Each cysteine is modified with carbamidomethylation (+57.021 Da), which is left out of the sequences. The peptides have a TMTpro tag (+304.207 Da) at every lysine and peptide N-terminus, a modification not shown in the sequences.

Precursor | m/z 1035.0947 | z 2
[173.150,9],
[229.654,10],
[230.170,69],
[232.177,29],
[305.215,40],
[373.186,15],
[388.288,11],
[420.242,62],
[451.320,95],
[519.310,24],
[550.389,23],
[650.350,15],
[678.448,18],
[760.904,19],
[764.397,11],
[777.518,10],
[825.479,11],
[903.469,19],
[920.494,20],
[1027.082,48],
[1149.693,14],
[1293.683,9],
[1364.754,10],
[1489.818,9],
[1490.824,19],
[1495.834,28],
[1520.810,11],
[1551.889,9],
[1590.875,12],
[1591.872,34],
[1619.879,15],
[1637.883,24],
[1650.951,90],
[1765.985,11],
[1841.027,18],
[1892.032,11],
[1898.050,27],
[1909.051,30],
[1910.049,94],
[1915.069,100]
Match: DVMNRPFQVQVK
Certainty: 99%
Mods: only the fixed ones
Matched intensity: 33%
Cleavages seen: 9 of 11
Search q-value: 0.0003
Protein's organism: Homo sapiens
Peak assignments: {"intact tag": 305.215, "int PFQ": 373.186, "b1": 420.242, "y1": 451.320, "b2": 519.310, "y2": 550.389, "b3": 650.350, "y3": 678.448, "b4": 764.397, "y4": 777.518, "y11(2+)": 825.479, "b5-NH3": 903.469, "b5": 920.494, "y7": 1149.693}

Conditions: Species sampled: Homo sapiens. Experimental condition: strain: HepaRG. Cleavage enzyme: trypsin.